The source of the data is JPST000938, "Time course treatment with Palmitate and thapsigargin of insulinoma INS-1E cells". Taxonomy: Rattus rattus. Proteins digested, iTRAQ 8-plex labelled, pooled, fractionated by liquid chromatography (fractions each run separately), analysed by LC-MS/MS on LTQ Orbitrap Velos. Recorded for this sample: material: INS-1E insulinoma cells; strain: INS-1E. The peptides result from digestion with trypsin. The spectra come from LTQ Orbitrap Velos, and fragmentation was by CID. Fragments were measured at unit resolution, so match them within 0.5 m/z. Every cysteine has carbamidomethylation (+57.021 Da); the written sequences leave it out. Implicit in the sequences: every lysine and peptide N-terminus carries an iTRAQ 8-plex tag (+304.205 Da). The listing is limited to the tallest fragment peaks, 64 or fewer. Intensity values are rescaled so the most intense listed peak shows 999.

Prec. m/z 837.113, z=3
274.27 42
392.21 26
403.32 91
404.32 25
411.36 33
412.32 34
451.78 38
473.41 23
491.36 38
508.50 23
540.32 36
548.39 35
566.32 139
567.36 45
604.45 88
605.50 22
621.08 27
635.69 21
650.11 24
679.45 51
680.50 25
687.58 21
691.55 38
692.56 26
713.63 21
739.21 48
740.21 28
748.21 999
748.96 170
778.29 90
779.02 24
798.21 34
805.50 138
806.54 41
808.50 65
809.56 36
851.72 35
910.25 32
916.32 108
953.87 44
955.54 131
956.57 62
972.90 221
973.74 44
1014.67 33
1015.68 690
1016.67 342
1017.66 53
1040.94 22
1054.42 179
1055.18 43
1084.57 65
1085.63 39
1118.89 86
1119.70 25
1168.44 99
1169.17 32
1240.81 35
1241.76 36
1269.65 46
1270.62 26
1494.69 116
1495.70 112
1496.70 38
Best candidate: SVLSGGPLPQGQEFELYEVR, 99%
Calculated monoisotopic mass: 2508.3167 Da
Explained intensity: 83%
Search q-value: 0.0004
From protein: Carbonic anhydrase-related protein (Ca8, Q5PPN4)
Protein positions: 97-116
Order taken from the database: P7-L8, P9-Q10, G11-Q12
Assignments: y2 = 274.27, y3 = 403.32, y4 = 566.32, y5 = 679.45, y6 = 808.50, y7 = 955.54, y8 = 1084.57, y10 = 1269.65, y12 = 1494.69, y12²⁺ = 748.21, y16²⁺ = 910.25, b1 = 392.21, b2 = 491.36, b3 = 604.45, b4 = 691.55, b6 = 805.50, b8 = 1015.68, b10 = 1240.81, b10²⁺ = 621.08, b12²⁺ = 713.63, b13²⁺ = 778.29, b14²⁺ = 851.72, b15²⁺ = 916.32, b16²⁺ = 972.90, b17²⁺ = 1054.42, b18²⁺ = 1118.89, b19²⁺ = 1168.44, y4-H2O = 548.39, b2-H2O = 473.41, y3 M+1 = 404.32, y4 M+1 = 567.36, b3 M+1 = 605.50, y5 M+1 = 680.50, b6 M+1 = 806.54, y6 M+1 = 809.56, y7 M+1 = 956.57, b8 M+1 = 1016.67, y8 M+1 = 1085.63, y10 M+1 = 1270.62, y12 M+1 = 1495.70